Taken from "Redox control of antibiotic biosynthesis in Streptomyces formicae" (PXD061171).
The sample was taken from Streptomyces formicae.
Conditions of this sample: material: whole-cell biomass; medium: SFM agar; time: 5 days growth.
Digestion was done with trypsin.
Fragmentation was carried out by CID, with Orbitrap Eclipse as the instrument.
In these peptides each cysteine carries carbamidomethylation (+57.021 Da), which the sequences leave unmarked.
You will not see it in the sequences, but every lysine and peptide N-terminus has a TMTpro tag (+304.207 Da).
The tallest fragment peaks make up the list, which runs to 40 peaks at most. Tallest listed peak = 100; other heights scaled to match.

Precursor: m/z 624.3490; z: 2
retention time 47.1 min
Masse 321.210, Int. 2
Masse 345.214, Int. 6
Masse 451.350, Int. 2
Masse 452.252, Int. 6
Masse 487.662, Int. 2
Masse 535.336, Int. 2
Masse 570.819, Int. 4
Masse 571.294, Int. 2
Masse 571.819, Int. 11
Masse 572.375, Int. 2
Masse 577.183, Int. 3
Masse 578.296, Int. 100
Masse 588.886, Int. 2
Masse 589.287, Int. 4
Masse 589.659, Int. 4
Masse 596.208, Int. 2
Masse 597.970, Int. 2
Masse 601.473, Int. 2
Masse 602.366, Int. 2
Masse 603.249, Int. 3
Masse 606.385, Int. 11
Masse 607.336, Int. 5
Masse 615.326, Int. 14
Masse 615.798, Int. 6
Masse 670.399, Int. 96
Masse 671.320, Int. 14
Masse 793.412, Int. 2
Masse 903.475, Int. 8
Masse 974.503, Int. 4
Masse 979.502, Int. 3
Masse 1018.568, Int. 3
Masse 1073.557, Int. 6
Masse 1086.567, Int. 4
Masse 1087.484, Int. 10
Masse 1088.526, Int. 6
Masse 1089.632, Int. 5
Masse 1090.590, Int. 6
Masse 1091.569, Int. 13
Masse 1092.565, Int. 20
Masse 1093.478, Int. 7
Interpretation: GTDPVEAVR (high, 95%)
Calculated monoisotopic mass: 1246.6842 Da
Error: -0.6 ppm
Explained intensity: 58%
Bond coverage: 4 of 8
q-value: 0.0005
Observed mass: 1246.683 Da
Order not fixed by the main ion series: G1-D3, P4-E6
Fragment ions: {"345.214": "y3", "578.296": "b3", "615.326": "precursor-H2O^2", "670.399": "y6", "903.475": "b6", "974.503": "b7", "1073.557": "b8"}